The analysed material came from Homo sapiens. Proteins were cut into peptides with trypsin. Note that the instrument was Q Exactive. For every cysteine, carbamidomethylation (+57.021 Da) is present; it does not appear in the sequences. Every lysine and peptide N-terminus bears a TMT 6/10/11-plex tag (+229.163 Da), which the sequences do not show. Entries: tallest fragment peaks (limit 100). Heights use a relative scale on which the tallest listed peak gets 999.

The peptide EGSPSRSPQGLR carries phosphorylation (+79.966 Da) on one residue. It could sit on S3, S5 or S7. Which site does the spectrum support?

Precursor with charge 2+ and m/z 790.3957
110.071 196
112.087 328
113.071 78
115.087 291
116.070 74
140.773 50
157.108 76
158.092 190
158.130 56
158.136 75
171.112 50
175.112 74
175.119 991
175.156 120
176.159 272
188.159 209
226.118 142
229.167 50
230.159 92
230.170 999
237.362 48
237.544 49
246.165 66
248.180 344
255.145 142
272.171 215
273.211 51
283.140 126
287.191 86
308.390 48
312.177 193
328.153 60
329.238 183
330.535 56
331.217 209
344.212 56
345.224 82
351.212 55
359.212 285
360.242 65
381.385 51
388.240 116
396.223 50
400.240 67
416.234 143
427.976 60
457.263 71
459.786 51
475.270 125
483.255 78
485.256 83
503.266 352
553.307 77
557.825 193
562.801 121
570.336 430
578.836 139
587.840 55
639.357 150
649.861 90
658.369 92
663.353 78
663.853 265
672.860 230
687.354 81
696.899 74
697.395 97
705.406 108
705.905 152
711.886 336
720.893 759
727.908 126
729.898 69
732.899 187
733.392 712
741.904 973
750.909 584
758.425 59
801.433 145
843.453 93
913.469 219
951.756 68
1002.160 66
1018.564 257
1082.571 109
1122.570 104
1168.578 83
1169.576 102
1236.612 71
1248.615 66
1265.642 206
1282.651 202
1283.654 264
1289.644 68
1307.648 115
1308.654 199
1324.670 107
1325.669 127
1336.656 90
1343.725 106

Placement on S7 fits b5 at 687.354 and b6 at 843.453; placement on S5 does not. Checked against b3 at 503.266, b5 at 687.354 and b6 at 843.453: S7 fits, no fit for S3. The modification lies on S7, hence EGSPSRS[Phospho]PQGLR.

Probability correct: 99%
Fragment annotation:
mz,ion
175.119,y1
345.224,y3
570.336,y5
359.212,b1
416.234,b2
503.266,b3
687.354,b5
843.453,b6
157.108,y1-H2O
158.092,y1-NH3
553.307,y5-NH3
639.357,y6-H3PO4
485.256,b3-H2O
331.217,a1
388.240,a2
475.270,a3
112.087,imm. R-NH3
230.170,cleaved tag